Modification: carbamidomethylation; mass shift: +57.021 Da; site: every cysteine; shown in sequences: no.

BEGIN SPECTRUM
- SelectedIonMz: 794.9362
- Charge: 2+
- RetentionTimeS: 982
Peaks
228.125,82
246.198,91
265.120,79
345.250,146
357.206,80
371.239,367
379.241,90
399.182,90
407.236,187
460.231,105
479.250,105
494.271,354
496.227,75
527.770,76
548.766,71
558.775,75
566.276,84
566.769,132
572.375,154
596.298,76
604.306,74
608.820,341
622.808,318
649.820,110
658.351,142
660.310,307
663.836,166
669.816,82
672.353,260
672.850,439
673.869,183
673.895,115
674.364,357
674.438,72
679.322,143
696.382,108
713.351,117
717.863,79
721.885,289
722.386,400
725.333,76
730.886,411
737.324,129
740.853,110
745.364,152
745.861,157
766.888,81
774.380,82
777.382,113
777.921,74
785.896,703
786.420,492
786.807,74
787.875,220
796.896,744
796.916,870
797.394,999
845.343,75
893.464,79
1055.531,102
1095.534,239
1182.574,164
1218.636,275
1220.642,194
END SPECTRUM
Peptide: KNKPEQYENIVVK (0.99)
Molecular formula: C71H117N19O22
Monoisotopic mass: 1587.8621 Da
Cleavages seen: 8 of 12
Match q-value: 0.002
Measured neutral mass: 1587.858 Da
Peaks accounted for: 345.25 (y3) | 572.38 (y5) | 1218.64 (y10) | 673.87 (y11^2) | 730.89 (y12^2) | 371.24 (b3) | 566.28 (b9^2) | 622.81 (b10^2) | 672.35 (b11^2) | 721.89 (b12^2) | 722.39 (y12-NH3^2) | 663.84 (b11-NH3^2) | 786.42 (precursor-NH3^2)

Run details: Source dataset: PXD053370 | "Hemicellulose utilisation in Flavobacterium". Origin (species): Flavobacterium sp. F52. The sample: strain: DSM2064 (UW101); material: whole cells; medium: minimal A medium with xyloglucan. The peptides result from digestion with trypsin. The peptides were measured on Orbitrap Fusion.